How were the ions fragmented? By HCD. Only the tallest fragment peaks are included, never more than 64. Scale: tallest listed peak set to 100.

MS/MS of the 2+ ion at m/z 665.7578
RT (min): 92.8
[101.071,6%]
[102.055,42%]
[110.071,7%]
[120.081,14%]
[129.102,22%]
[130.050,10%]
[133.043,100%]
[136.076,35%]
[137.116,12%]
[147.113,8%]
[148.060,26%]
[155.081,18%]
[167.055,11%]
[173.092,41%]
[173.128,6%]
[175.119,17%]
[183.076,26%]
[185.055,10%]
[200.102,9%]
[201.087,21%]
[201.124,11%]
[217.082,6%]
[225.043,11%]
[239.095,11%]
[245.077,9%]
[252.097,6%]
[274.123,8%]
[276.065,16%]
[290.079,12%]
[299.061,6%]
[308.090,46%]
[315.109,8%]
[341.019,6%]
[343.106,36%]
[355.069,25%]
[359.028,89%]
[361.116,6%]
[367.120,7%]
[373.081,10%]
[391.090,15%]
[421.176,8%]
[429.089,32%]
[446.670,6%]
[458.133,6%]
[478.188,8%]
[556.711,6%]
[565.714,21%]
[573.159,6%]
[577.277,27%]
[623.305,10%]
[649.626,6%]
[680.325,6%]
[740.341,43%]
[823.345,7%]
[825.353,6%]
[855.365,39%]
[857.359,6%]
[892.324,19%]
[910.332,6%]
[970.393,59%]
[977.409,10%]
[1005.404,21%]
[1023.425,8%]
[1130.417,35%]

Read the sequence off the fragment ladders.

Taking the precursor at m/z 665.7578 with its charge of 2+, we get a neutral mass of 1329.501 Da.

y-ion ladder, read starting at the C-terminus, from H2O plus a proton (19.018):
y1 148.060: +129.042 = E
y2 308.090: +160.030 = C(+57.02)
y3 421.176: +113.086 = L/I
y4 577.277: +156.101 = R
y5 740.341: +163.064 = Y
y6 855.365: +115.024 = D
y7 970.393: +115.028 = D
y8 1130.417: +160.024 = C(+57.02)
Mass difference, last y ion to MH+: 200.09 = a gap that may be A + E (this step gives no order)

The b ladder begins at 1.007 (a proton) and is read from the N-terminus:
b2 201.087: +200.080 = a gap that may be A + E (this step gives no order)
b3 361.116: +160.029 = C(+57.02)
b? 910.332: +549.216 = an unread stretch
b? 1023.425: +113.093 = L/I
Delta mass, final b ion to full peptide (MH+ minus water): 289.07 = a gap that may be C(+57.02) + E (this step gives no order)

Result: [200.080]C(cam)DDYRLC(cam)E, incomplete where a mass is shown. L = Leu or Ile.

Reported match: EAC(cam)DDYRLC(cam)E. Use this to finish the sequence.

Gap 200.080 -> EA (200.080)
Calculated mass 1329.497 Da; observed 1329.501 Da.

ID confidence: 99%
Ion assignments: a1 at 102.055; y1-H2O at 130.050; imm(C(cam)) at 133.043; imm(Y) at 136.076; y1 at 148.060; a2 at 173.092; b2-H2O at 183.076; b2 at 201.087; int. LC(cam) at 274.123; int. C(cam)D at 276.065; y2-H2O at 290.079; y2 at 308.090; b3-H2O at 343.106; b3 at 361.116; int. C(cam)DD at 391.090; y3 at 421.176; b7-H2O(2+) at 446.670; b4-H2O at 458.133; y8-H2O(2+) at 556.711; y8(2+) at 565.714; b5-H2O at 573.159; y4 at 577.277; y5 at 740.341; y6 at 855.365; b7-H2O at 892.324; b7 at 910.332; y7 at 970.393; b8-H2O at 1005.404; b8 at 1023.425; y8 at 1130.417